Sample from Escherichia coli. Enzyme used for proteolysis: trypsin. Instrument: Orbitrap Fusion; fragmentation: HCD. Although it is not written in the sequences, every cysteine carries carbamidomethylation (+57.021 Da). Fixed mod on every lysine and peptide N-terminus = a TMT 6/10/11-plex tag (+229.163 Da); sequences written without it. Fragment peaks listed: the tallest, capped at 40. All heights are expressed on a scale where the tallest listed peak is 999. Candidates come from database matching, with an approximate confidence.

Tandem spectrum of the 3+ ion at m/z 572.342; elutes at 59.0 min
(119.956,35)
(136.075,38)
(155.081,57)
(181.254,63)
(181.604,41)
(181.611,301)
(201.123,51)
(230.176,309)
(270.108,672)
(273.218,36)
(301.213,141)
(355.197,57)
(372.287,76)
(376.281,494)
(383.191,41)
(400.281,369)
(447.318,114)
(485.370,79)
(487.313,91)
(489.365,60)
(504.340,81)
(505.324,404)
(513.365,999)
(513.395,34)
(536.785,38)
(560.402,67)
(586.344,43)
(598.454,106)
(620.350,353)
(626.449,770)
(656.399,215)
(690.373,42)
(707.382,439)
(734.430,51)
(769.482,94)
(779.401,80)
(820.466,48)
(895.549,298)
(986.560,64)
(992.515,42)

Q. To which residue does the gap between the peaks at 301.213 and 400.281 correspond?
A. Gap 99.068: valine (V), residue mass 99.068.

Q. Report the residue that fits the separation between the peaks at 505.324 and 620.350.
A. With a residue mass of 115.027, aspartate (D) matches the gap of 115.026.

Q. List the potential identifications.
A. {"AVLLPGDLSDEK": "very strong, 99%"}

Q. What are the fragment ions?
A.
b3	513.365
b4	626.449
y1	376.281
y4	707.382
y2	505.324
b2	400.281
y3	620.350
b7	895.549
b1	301.213
a4	598.454
y2-H2O	487.313
a3	485.370
a2	372.287
PG internal	155.081
LS internal	201.123
y5	820.466
y7	992.515
y8-NH3++	536.785
a1	273.218

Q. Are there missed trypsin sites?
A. No site was missed.

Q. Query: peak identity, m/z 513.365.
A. That's b3 at m/z 513.365, in other words the first 3 residues (AVL), charge 1+.

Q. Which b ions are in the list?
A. b1, b2, b3, b4 and b7.